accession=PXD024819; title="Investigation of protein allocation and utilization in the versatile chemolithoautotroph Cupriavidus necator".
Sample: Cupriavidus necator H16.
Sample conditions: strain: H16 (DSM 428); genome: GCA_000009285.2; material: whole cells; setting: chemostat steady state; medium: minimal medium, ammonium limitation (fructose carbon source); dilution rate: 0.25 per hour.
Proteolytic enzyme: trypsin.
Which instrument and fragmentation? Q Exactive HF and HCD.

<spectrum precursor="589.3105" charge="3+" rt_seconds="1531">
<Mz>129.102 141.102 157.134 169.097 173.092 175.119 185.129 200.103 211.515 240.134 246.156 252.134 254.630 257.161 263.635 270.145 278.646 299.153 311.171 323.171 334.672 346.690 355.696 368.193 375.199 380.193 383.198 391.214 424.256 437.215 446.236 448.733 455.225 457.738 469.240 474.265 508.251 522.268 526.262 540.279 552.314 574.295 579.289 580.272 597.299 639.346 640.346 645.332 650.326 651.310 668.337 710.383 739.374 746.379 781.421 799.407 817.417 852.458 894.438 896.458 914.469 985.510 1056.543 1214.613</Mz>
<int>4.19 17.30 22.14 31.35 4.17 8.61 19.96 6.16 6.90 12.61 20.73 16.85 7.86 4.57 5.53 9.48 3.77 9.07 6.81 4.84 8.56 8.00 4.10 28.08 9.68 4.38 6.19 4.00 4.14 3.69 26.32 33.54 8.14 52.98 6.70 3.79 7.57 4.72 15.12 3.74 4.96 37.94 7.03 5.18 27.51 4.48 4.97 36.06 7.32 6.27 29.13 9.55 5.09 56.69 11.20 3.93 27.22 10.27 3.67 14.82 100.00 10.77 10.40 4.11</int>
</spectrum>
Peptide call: LAPAAQSAAAPATAQAEAR
Confidence: high, 99%
Modifications: none
Error: -1.2 ppm
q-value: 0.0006
Protein: Asparaginase (ansA, Q0KAG0)
Protein positions: 28-46
Protein's organism: Cupriavidus necator
Measured neutral mass: 1764.910 Da
Termini: one end was not made by the enzyme
Order not fixed by the main ion series: L1-A2, P3-A5
Peaks accounted for: y9 914.47 | y7 746.38 | y9 2+ 457.74 | y5 574.30 | y6 645.33 | y9-H2O 2+ 448.73 | internal AP 169.10 | internal PAAQ 368.19 | y8 817.42 | y4 446.24 | a2 157.13 | y2 246.16 | b2 185.13 | internal AP-CO 141.10 | internal PAT-H2O 252.13 | internal PAAQSA 526.26 | y9-H2O 896.46 | internal APA 240.13 | b9 781.42 | y10 985.51 | y11 1056.54 | b10 852.46 | y3 375.20 | b8 710.38 | internal PAT 270.15 | y1 175.12 | internal PAAQS 455.23 | internal APAA 311.17 | internal PATAQ 469.24 | internal AQ 200.10 | b6 552.31 | y6 2+ 323.17 | b7 639.35 | internal AT 173.09 | b5 424.26 | y13 1214.61 | y8-H2O 799.41 | y5-H2O 2+ 278.65 | internal PATAQA 540.28